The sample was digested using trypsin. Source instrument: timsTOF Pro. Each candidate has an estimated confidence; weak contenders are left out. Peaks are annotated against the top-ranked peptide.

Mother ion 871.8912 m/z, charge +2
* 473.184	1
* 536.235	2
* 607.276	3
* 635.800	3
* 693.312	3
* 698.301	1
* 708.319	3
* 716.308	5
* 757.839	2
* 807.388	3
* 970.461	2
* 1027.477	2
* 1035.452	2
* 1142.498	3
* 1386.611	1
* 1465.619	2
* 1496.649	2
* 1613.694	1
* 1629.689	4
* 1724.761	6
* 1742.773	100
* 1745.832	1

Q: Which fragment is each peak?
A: 473.184 b4; 536.235 y4; 607.276 y5; 635.800 y11²⁺; 693.312 y12²⁺; 698.301 b6-H2O; 708.319 y6; 716.308 b6; 757.839 y13²⁺; 807.388 y7; 970.461 y8; 1027.477 y9; 1035.452 b9; 1142.498 y10; 1465.619 b13; 1496.649 y13-H2O; 1629.689 y14; 1742.773 parent

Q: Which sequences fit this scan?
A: IDEDKDGYVTAEEMK
Reliability: almost certain
Other candidates: nothing close

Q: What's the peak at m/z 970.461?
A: For m/z 970.461, the assignment is y8: the last 8 residues (YVTAEEMK), charge 1+.